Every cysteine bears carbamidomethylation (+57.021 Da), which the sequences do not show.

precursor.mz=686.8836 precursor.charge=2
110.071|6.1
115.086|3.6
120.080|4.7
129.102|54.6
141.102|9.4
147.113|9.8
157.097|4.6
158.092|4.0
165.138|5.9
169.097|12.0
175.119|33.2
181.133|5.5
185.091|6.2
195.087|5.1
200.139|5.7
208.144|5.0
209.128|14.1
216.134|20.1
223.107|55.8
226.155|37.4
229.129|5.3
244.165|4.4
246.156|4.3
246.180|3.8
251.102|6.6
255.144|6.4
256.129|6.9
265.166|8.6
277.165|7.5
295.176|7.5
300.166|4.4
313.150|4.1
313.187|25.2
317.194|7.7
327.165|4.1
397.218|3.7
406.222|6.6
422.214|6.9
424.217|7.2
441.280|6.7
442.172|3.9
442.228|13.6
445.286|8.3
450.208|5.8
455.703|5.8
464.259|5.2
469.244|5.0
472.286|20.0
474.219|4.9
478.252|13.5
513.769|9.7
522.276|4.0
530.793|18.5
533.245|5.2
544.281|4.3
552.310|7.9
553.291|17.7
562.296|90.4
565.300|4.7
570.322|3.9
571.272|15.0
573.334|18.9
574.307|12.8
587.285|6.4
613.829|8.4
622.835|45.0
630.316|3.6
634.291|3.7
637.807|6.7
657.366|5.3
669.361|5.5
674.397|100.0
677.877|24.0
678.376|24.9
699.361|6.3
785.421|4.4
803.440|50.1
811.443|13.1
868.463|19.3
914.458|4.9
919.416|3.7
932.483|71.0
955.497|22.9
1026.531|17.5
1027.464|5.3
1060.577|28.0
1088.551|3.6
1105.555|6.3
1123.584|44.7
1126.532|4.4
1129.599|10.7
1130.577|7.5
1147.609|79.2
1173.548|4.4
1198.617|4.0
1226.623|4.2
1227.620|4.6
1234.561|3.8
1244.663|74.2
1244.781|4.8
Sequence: KPSKEEPLFAAR (confident)
Chemical formula: C62H101N17O18
Calculated monoisotopic mass: 1371.7510 Da
Mass error: +1.2 ppm
Matched intensity: 56%
Bonds covered: 10 of 11
Residues the ladder does not order: P7-L8
Marked peaks: 674.397 [y6] | 1147.609 [y10] | 1244.663 [y11] | 932.483 [y8] | 803.440 [y7] | 622.835 [y11²⁺] | 226.155 [b2] | 175.119 [y1] | 1060.577 [y9] | 313.187 [b3] | 678.376 [precursor-H2O²⁺ iso1] | 677.877 [precursor-H2O²⁺] | 216.134 [SK internal] | 530.793 [y9²⁺] | 553.291 [b5-NH3] | 571.272 [PSKEE internal] | 209.128 [b2-NH3] | 442.228 [PSKE internal] | 574.307 [y10²⁺] | 1129.599 [y10-H2O] | 613.829 [y11-H2O²⁺] | 552.310 [b5-H2O] | 317.194 [y3] | 1130.577 [y10-NH3] | 295.176 [b3-H2O] | 441.280 [b4] | 699.361 [b6] | 185.091 [PS internal] | 229.129 [y2-NH3] | 657.366 [y6-NH3] | 464.259 [y4] | 208.144 [b2-H2O] | 474.219 [SKEE internal] | 565.300 [y10-H2O²⁺] | 120.080 [imm. F] | 157.097 [PS-CO internal] | 300.166 [y3-NH3] | 246.156 [y2] | 522.276 [y9-NH3²⁺] | 158.092 [y1-NH3] | 570.322 [b5]
Further peaks fit a co-eluting peptide: SYPASGHTTPLSR, 2+, precursor 687.34. Ions: 251.102 [b2] | 472.286 [y4] | 573.334 [y5] | 811.443 [y7] | 868.463 [y8] | 955.497 [y9] | 1026.531 [y10] | 1123.584 [y11]

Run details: The sample was sourced from Homo sapiens. The proteins had been digested by trypsin. The data were collected using HCD fragmentation.